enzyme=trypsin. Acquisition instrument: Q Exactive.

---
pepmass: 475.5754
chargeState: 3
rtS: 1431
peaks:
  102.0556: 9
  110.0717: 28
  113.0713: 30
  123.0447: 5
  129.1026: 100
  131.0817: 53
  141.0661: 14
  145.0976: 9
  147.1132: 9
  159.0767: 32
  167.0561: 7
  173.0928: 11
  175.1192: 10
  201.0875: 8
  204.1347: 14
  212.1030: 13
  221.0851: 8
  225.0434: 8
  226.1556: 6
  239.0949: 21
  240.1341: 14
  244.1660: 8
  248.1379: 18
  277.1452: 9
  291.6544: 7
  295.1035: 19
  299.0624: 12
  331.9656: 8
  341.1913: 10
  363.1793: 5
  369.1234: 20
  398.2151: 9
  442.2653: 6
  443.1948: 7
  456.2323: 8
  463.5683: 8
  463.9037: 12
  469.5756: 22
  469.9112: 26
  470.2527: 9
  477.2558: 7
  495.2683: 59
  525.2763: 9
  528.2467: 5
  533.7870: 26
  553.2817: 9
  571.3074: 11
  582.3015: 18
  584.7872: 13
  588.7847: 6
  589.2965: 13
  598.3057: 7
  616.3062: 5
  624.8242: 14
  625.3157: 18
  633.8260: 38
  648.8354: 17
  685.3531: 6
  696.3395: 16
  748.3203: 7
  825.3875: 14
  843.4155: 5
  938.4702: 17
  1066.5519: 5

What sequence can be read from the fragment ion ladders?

Precursor m/z = 475.5754, charge = 3+, neutral mass = 1423.704 Da.

y series, C-terminal residue first, counted from water plus a proton (19.018):
y1 147.1132: +128.0954 = K
y2 204.1347: +57.0215 = G
y3 341.1913: +137.0566 = H
y4 398.2151: +57.0238 = G
y5 495.2683: +97.0532 = P
y6 582.3015: +87.0332 = S
y7 696.3395: +114.0380 = N
y8 825.3875: +129.0480 = E
y9 938.4702: +113.0827 = L/I
From the last y ion to the whole peptide (MH+): 486.24 = a stretch that the mass alone does not identify

The b series goes from the N-terminus, and its starting value is a proton (1.007):
b2 159.0767: +158.0694 = a gap consistent with A + S, or G + T
b ion 843.4155: +684.3388 = a stretch that the mass alone does not identify

Joining the ladders at b 159.0767 and y 938.4702: 328.17 = a stretch that the mass alone does not identify

Reading, N- to C-terminus: [158.0694 Da][328.17 Da]LENSPGHGK (unresolved stretches are given as masses). Mass does not tell L from I, so L stands for either.

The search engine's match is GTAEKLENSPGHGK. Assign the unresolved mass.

Gap 158.0694 -> GT (158.069)
Gap 328.17 -> AEK (328.175)
Its calculated mass is 1423.706 Da, and the precursor gives 1423.704.

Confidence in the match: 99%
Annotation: 147.1132 (y1), 204.1347 (y2), 341.1913 (y3), 398.2151 (y4), 495.2683 (y5), 248.1379 (y5²⁺), 582.3015 (y6), 291.6544 (y6²⁺), 696.3395 (y7), 825.3875 (y8), 938.4702 (y9), 533.7870 (y10²⁺), 598.3057 (y11²⁺), 633.8260 (y12²⁺), 159.0767 (b2), 843.4155 (b8), 129.1026 (y1-H2O), 525.2763 (y10-NH3²⁺), 589.2965 (y11-H2O²⁺), 624.8242 (y12-H2O²⁺), 625.3157 (y12-NH3²⁺), 141.0661 (b2-H2O), 212.1030 (b3-H2O), 131.0817 (a2), 469.5756 (prec-H2O³⁺), 145.0976 (TA-CO internal), 173.0928 (TA internal), 201.0875 (AE internal), 442.2653 (AEKL internal), 102.0556 (imm(E)), 110.0717 (imm(H)), 469.9112 (prec-H2O³⁺+i)